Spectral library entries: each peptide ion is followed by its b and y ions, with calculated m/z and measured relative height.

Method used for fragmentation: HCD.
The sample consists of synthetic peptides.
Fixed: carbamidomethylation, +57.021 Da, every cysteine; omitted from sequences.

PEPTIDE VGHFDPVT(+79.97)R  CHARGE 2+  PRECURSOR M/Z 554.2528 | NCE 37
157.097 2 b2
175.119 15 y1
294.156 100 b3
441.224 11 b4
552.254 10 y4
556.251 41 b5
653.304 3 b6
667.281 2 y5
752.373 3 b7
814.349 2 y6

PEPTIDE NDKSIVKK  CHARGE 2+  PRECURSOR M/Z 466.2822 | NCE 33
147.113 100 y1
230.077 16 b2
275.208 56 y2
351.747 19 y6^2
358.172 15 b3
374.276 25 y3
409.261 32 y7^2
445.204 27 b4
487.360 15 y4
558.288 27 b5
574.392 80 y5
657.357 27 b6
702.487 40 y6
785.452 7 b7
817.514 26 y7

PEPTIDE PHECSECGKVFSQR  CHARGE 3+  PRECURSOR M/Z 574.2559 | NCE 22
175.119 4 y1
235.119 44 b2
318.677 2 y5^2
364.162 5 b3
390.210 5 y3
411.235 4 y7^2
491.250 14 y8^2
524.192 2 b4
537.278 16 y4
543.211 18 b9^2
592.745 16 b10^2
599.288 5 y10^2
636.346 14 y5
679.303 25 y11^2
740.267 9 b6
743.824 100 y12^2
812.354 12 y13^2
900.297 4 b7
957.319 2 b8